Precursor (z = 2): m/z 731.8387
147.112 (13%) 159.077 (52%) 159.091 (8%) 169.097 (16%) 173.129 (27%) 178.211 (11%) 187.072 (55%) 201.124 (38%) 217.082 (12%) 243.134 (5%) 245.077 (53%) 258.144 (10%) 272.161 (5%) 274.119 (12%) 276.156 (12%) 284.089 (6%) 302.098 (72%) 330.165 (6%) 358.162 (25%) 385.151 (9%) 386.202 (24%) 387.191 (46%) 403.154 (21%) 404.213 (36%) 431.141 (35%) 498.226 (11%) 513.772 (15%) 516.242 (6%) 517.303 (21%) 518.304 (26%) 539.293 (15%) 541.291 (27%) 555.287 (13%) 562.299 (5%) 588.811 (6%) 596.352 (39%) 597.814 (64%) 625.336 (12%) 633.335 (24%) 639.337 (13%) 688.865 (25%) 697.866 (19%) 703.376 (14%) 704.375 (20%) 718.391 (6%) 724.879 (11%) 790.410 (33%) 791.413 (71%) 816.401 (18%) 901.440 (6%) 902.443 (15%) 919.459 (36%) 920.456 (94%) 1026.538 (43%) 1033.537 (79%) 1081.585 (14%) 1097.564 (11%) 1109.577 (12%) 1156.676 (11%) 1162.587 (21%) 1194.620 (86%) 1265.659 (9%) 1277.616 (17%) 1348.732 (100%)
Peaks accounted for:
ion	m/z
y1	147.112
y2	276.156
y3	404.213
y4	517.303
y5	703.376
y6	790.410
y7	919.459
b2	187.072
b3	302.098
b4	431.141
y2-H2O	258.144
y3-H2O	386.202
y3-NH3	387.191
y7-H2O	901.440
b3-H2O	284.089
a2	159.077
internal-LES	330.165
internal-DEL	358.162
internal-LESW	516.242
W immonium	159.091
Best match: DADELESWIQEK
Confidence: firm
Mods: none | Theoretical neutral mass: 1461.6624 Da | Matched intensity: 31% | Backbone bonds with an ion: 10 of 11 | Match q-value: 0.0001 | Precursor neutral mass: 1461.663 Da

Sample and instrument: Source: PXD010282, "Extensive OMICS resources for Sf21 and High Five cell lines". The study covers Spodoptera frugiperda and Trichoplusia ni. Sample details: strain: High Five; material: cells; extract: tryptic peptides, high pH reversed-phase prefractionated; method: MaxQuant Andromeda peak list, HCD FTMS. Proteins were digested with trypsin. Charge deconvolution was applied to those fragments whose charge was readable.